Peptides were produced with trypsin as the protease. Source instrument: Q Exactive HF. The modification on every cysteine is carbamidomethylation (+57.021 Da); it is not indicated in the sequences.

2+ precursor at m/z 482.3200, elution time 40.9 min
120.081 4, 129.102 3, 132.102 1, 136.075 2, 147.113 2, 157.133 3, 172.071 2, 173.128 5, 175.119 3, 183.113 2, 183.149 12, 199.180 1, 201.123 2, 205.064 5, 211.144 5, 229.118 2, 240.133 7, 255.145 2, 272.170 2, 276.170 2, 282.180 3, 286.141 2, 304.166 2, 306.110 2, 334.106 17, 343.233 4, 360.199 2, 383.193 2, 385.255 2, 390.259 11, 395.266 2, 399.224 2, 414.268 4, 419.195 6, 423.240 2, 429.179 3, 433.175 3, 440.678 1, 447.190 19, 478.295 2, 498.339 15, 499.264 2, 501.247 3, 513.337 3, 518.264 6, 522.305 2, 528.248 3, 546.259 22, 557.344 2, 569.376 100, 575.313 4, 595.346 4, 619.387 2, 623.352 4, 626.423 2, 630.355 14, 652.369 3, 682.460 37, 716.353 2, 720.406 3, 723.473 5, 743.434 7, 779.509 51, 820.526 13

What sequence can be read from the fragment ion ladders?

The precursor is at m/z 482.3200, its charge is 2+, and its neutral mass is 962.625 Da.

For the y series, read from the C-terminus and start from water plus a proton (19.018):
y1 175.119: +156.101 = R
y2 272.170: +97.051 = P
y3 385.255: +113.085 = L/I
y4 498.339: +113.084 = L/I
y5 569.376: +71.037 = A
y6 682.460: +113.084 = L/I
y7 779.509: +97.049 = P
What is left from the last y ion to MH+: 184.12 = maybe A + L/I; order not shown

b series (read from the N-terminus; start 1.007, a proton):
b 282.180: +281.173 = a gap, left open
b 395.266: +113.086 = L/I

Sequence with mass gaps: [gap 184.12]PLALLPR. Mass does not tell L from I, so L stands for either.

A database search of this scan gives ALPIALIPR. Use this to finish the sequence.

- AL: calculated 184.121, observed 184.12
Its calculated mass is 962.628 Da, and the precursor gives 962.625.

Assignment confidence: very strong
Fragment ions:
a2	157.133
y1	175.119
int. LP-CO	183.149
int. LP	211.144
y2-NH3	255.145
y2	272.170
b3	282.180
y3	385.255
y7++	390.259
b4	395.266
y4	498.339
y5	569.376
y6	682.460
y7	779.509